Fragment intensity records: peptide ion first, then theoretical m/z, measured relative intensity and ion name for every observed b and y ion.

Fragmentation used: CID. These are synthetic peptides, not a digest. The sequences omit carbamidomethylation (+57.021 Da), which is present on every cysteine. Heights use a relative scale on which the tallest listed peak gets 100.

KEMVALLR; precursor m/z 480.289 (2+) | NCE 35
175.119  6 y1, 258.145  6 b2, 288.203  6 y2, 389.185  5 b3
393.233  1 b7^2, 401.287  8 y3, 472.324  71 y4, 488.254  3 b4
559.291  3 b5, 571.393  24 y5, 672.375  3 b6, 702.433  79 y6
785.459  5 b7, 831.476  100 y7

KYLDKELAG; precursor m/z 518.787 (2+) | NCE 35
147.076  1 y2, 259.153  2 y5^2, 260.160  3 y3, 292.166  14 b2
316.666  2 y6^2, 324.689  22 b5^2, 373.208  4 y7^2, 389.203  10 y4
405.250  27 b3, 445.753  47 b7^2, 454.740  6 y8^2, 481.271  63 b8^2
632.325  28 y6, 648.372  10 b5, 745.409  69 y7, 777.414  9 b6
890.498  20 b7, 908.472  100 y8

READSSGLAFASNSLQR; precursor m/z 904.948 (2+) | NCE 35
286.151  2 b2, 357.188  3 b3, 416.262  1 y3, 472.215  63 b4
503.294  2 y4, 559.247  2 b5, 617.337  2 y5, 646.279  2 b6
697.321  1 b14^2, 703.301  2 b7, 704.369  4 y6, 775.406  6 y7
816.385  6 b8, 887.422  22 b9, 922.474  5 y8, 993.511  6 y9
1034.490  9 b10, 1105.527  7 b11, 1106.595  6 y10, 1163.617  5 y11
1192.559  4 b12, 1250.649  5 y12, 1306.602  3 b13, 1337.681  100 y13
1393.634  3 b14, 1452.708  3 y14, 1506.718  4 b15, 1523.745  5 y15
1634.777  8 b16, 1652.787  5 y16

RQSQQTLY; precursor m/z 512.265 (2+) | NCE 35
182.081  20 y1, 285.167  1 b2, 295.165  9 y2, 365.186  6 b6^2
372.199  1 b3, 396.213  5 y3, 421.728  100 b7^2, 500.258  6 b4
524.271  4 y4, 628.316  9 b5, 729.364  16 b6, 739.362  1 y6
842.448  57 b7, 867.421  9 y7

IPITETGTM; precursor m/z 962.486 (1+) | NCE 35
308.127  4 y3, 324.228  9 b3, 409.175  20 y4, 425.276  25 b4
538.218  7 y5, 554.318  100 b5, 639.265  55 y6, 655.366  70 b6
712.388  46 b7, 752.349  7 y7, 813.435  79 b8, 849.402  66 y8

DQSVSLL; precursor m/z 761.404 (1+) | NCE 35
244.093  5 b2, 245.186  2 y2, 331.125  3 b3, 332.218  4 y3
430.193  10 b4, 431.286  4 y4, 517.225  12 b5, 518.318  10 y5
630.309  100 b6, 646.377  4 y6

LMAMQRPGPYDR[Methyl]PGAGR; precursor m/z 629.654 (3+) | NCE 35
229.130  6 y5^2, 245.132  12 b2, 303.178  6 y3, 314.188  85 y6^2
316.169  13 b3, 360.199  7 y4, 366.188  2 b6^2, 371.701  9 y7^2
414.715  5 b7^2, 443.225  2 b8^2, 447.209  3 b4, 453.233  6 y8^2
457.252  57 y5, 501.759  11 y9^2, 530.270  28 y10^2, 573.283  19 b10^2
575.268  7 b5, 578.797  100 y11^2, 656.847  3 y12^2, 715.855  33 b12^2
720.876  7 y13^2, 731.369  25 b6, 742.395  4 y7, 764.382  10 b13^2
786.397  9 y14^2, 792.892  3 b14^2, 821.915  25 y15^2, 828.422  4 b7
856.922  49 b16^2, 885.443  6 b8, 887.435  25 y16^2, 982.496  2 b9
1059.533  3 y10, 1145.559  5 b10, 1156.586  1 y11, 1260.586  36 b11